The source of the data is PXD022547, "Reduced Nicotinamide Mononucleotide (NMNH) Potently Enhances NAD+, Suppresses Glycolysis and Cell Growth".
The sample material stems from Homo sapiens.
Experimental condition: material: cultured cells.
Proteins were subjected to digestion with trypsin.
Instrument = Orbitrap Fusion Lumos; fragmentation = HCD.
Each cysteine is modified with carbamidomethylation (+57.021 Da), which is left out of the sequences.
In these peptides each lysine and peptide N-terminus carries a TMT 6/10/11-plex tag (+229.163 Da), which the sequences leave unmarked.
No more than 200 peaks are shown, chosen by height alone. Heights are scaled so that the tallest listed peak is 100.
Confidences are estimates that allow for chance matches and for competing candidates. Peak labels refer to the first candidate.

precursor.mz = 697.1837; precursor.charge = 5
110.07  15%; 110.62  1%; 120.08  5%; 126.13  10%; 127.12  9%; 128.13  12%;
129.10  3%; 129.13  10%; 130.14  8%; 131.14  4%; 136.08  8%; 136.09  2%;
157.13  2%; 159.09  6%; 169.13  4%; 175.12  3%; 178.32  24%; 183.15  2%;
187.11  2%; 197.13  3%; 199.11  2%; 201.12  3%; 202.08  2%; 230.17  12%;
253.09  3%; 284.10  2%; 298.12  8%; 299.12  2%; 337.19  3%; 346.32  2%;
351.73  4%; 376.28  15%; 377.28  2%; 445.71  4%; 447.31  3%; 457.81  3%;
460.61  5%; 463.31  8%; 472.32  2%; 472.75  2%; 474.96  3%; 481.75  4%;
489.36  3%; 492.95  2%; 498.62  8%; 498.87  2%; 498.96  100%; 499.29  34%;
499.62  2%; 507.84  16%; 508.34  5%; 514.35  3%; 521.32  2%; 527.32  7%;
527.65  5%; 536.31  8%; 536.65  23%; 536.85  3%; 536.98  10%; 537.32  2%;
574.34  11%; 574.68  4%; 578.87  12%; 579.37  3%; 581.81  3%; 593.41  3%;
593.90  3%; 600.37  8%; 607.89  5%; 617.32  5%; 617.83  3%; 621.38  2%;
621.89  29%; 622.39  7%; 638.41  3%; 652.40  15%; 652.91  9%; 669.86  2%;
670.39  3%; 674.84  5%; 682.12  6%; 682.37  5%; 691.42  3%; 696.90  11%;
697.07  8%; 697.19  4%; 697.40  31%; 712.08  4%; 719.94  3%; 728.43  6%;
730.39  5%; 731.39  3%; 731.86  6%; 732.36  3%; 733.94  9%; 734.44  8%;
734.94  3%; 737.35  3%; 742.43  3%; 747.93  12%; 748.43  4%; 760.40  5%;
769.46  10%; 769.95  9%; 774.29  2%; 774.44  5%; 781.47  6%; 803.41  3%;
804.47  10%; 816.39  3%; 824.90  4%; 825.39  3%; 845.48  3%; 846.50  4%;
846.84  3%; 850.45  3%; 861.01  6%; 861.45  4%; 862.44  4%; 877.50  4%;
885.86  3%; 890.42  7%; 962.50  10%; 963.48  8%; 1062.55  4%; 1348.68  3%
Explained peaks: 376.28 y1 | 463.31 y2 | 600.37 y3 | 760.40 y4 | 861.45 y5 | 962.50 y6 | 481.75 y6²⁺ | 581.81 y8²⁺ | 617.32 y9²⁺ | 1348.68 y10 | 674.84 y10²⁺ | 731.86 y11²⁺ | 824.90 y12²⁺ | 472.32 b5²⁺ | 507.84 b6²⁺ | 621.89 b8²⁺ | 460.61 b9³⁺ | 747.93 b10²⁺ | 498.96 b10³⁺ | 804.47 b11²⁺ | 536.65 b11³⁺ | 861.01 b12²⁺ | 574.34 b12³⁺ | 712.08 b15³⁺ | 472.75 y6-H2O²⁺ | 816.39 y12-NH3²⁺ | 201.12 TV internal | 253.09 HD internal | 110.07 imm. H | 159.09 imm. W | 230.17 whole tag | 126.13 reporter ion | 127.12 reporter ion | 128.13 reporter ion | 129.13 reporter ion | 130.14 reporter ion | 131.14 reporter ion | 377.28 y1 isotope | 499.29 b10³⁺ isotope | 499.62 b10³⁺ 2nd isotope | 508.34 b6²⁺ isotope | 536.98 b11³⁺ isotope | 537.32 b11³⁺ 2nd isotope | 574.68 b12³⁺ isotope | 617.83 y9²⁺ isotope | 622.39 b8²⁺ isotope | 732.36 y11²⁺ isotope | 748.43 b10²⁺ isotope
Sequence: SKIVGAPMHDLLLWNN(deam)ATVTTCHSK 85%; or SKIVGAPMHDLLLWN(deam)NATVTTCHSK 10%
The fragments leave the site open.
Modifications: deamidation on N16; Chemical formula: C146[13C]12H256N37[15N]3O43S2; Mass error: -0.3 ppm; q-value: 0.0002; Protein: C-1-tetrahydrofolate synthase, cytoplasmic (MTHFD1, P11586); Species: Homo sapiens; Observed mass: 3480.882 Da; Residues the ladder does not order: S1-G5, P7-M8, T18-V19